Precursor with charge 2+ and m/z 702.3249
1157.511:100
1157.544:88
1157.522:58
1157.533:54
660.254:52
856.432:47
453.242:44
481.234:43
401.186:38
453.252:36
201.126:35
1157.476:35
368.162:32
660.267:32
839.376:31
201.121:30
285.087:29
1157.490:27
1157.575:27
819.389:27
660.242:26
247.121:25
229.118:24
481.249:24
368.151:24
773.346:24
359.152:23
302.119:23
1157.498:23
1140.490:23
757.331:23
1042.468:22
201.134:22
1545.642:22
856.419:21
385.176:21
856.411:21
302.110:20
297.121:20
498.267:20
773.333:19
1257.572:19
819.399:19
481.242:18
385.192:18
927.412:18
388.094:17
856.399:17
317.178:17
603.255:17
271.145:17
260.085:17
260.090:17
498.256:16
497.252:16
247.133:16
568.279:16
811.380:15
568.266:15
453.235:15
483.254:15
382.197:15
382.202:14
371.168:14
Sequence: GAANALSGDVWDID
Probability correct: 90%
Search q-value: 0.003; Precursor neutral mass: 1402.635 Da; Order not fixed by the main ion series: G1-A5, S7-V10, W11-D12, I13-D14
Fragment matches:
1157.511:100 (none)
1157.544:88 (none)
1157.522:58 (b12)
1157.533:54 (none)
660.254:52 (none)
856.432:47 (none)
453.242:44 (none)
481.234:43 (none)
401.186:38 (none)
453.252:36 (none)
201.126:35 (none)
1157.476:35 (none)
368.162:32 (none)
660.267:32 (none)
839.376:31 (b10-NH3)
201.121:30 (none)
285.087:29 (none)
1157.490:27 (none)
1157.575:27 (none)
819.389:27 (none)
660.242:26 (none)
247.121:25 (none)
229.118:24 (y2-H2O)
481.249:24 (none)
368.151:24 (b5-NH3)
773.346:24 (none)
359.152:23 (none)
302.119:23 (none)
1157.498:23 (none)
1140.490:23 (b12-NH3)
757.331:23 (none)
1042.468:22 (none)
201.134:22 (none)
1545.642:22 (none)
856.419:21 (b10)
385.176:21 (b5)
856.411:21 (none)
302.110:20 (none)
297.121:20 (b4-NH3)
498.267:20 (b6)
773.333:19 (none)
1257.572:19 (y12-H2O)
819.399:19 (none)
481.242:18 (b6-NH3)
385.192:18 (none)
927.412:18 (none)
388.094:17 (none)
856.399:17 (none)
317.178:17 (none)
603.255:17 (none)
271.145:17 (none)
260.085:17 (none)
260.090:17 (none)
498.256:16 (none)
497.252:16 (none)
247.133:16 (y2)
568.279:16 (b7-NH3)
811.380:15 (none)
568.266:15 (none)
453.235:15 (none)
483.254:15 (none)
382.197:15 (none)
382.202:14 (none)
371.168:14 (none)

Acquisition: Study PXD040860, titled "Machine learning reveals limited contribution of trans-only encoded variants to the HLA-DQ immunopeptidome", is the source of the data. Sample species: Homo sapiens. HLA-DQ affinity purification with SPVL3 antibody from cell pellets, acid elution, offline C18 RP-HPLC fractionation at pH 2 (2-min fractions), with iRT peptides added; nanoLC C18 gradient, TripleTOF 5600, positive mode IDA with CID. Conditions of this sample: run type: fraction series; strain: IHW09084; material: HLA-homozygous B lymphoblastoid cells; medium: RPMI with 15% fetal bovine serum and sodium pyruvate; extract: HLA-DQ-bound peptides (SPVL3 antibody affinity eluate); fraction: RP-HPLC fraction 24. The peptides were not produced by a protease digestion step. What were the spectra measured on? TripleTOF 5600.